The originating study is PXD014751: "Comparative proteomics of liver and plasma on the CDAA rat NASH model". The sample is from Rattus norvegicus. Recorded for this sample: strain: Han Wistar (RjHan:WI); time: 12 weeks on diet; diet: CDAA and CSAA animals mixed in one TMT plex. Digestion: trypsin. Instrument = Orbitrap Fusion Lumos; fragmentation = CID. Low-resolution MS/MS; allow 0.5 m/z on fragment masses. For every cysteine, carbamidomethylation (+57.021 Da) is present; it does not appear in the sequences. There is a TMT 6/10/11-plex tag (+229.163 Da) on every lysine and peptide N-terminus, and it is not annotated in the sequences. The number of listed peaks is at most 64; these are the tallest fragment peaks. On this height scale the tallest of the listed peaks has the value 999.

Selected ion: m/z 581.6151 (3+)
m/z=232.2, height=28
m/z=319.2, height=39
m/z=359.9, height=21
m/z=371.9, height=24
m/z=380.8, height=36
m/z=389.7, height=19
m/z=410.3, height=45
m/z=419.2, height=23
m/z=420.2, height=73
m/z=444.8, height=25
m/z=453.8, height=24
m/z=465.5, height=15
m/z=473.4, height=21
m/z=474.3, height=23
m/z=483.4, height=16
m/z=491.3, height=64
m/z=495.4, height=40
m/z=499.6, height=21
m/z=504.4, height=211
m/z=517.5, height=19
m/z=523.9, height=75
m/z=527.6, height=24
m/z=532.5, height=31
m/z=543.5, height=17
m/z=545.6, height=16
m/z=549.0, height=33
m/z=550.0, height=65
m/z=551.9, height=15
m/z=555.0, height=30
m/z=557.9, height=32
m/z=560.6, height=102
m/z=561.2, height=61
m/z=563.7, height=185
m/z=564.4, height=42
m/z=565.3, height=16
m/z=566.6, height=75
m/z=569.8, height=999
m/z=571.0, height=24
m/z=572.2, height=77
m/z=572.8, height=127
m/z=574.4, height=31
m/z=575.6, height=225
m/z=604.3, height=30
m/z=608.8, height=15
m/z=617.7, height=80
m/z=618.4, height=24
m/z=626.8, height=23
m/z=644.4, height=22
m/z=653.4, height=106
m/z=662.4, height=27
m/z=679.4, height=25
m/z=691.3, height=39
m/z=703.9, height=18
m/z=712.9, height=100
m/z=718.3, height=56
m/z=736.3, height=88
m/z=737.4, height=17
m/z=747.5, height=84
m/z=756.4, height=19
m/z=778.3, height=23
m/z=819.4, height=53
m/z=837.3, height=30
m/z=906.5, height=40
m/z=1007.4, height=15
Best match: TGSESSQTGTSATSGR [very high]
Modified residues: only the fixed ones; Molecular formula: C64[13C]4H116N21[15N]O31; Monoisotopic mass: 1741.8281 Da; Cleavages seen: 10 of 15; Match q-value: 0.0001; Protein: Eukaryotic translation initiation factor 4B (Eif4b, Q5RKG9)
Labelled peaks:
m/z=232.2, height=28, ion=y2
m/z=319.2, height=39, ion=y3
m/z=359.9, height=21, ion=?
m/z=371.9, height=24, ion=?
m/z=380.8, height=36, ion=?
m/z=389.7, height=19, ion=?
m/z=410.3, height=45, ion=?
m/z=419.2, height=23, ion=y9 2+
m/z=420.2, height=73, ion=y4
m/z=444.8, height=25, ion=?
m/z=453.8, height=24, ion=?
m/z=465.5, height=15, ion=?
m/z=473.4, height=21, ion=?
m/z=474.3, height=23, ion=?
m/z=483.4, height=16, ion=?
m/z=491.3, height=64, ion=y5
m/z=495.4, height=40, ion=?
m/z=499.6, height=21, ion=?
m/z=504.4, height=211, ion=b8 2+
m/z=517.5, height=19, ion=?
m/z=523.9, height=75, ion=?
m/z=527.6, height=24, ion=?
m/z=532.5, height=31, ion=?
m/z=543.5, height=17, ion=?
m/z=545.6, height=16, ion=?
m/z=549.0, height=33, ion=?
m/z=550.0, height=65, ion=?
m/z=551.9, height=15, ion=?
m/z=555.0, height=30, ion=?
m/z=557.9, height=32, ion=?
m/z=560.6, height=102, ion=?
m/z=561.2, height=61, ion=?
m/z=563.7, height=185, ion=?
m/z=564.4, height=42, ion=?
m/z=565.3, height=16, ion=?
m/z=566.6, height=75, ion=?
m/z=569.8, height=999, ion=y12 2+
m/z=571.0, height=24, ion=?
m/z=572.2, height=77, ion=?
m/z=572.8, height=127, ion=?
m/z=574.4, height=31, ion=?
m/z=575.6, height=225, ion=parent-H2O 3+
m/z=604.3, height=30, ion=b4
m/z=608.8, height=15, ion=?
m/z=617.7, height=80, ion=b11-H2O 2+
m/z=618.4, height=24, ion=?
m/z=626.8, height=23, ion=?
m/z=644.4, height=22, ion=?
m/z=653.4, height=106, ion=b12-H2O 2+
m/z=662.4, height=27, ion=?
m/z=679.4, height=25, ion=y7
m/z=691.3, height=39, ion=b5
m/z=703.9, height=18, ion=?
m/z=712.9, height=100, ion=b13 2+
m/z=718.3, height=56, ion=y8-H2O
m/z=736.3, height=88, ion=y8
m/z=737.4, height=17, ion=y8 iso1
m/z=747.5, height=84, ion=b14-H2O 2+
m/z=756.4, height=19, ion=?
m/z=778.3, height=23, ion=b6
m/z=819.4, height=53, ion=y9-H2O
m/z=837.3, height=30, ion=y9
m/z=906.5, height=40, ion=b7
m/z=1007.4, height=15, ion=?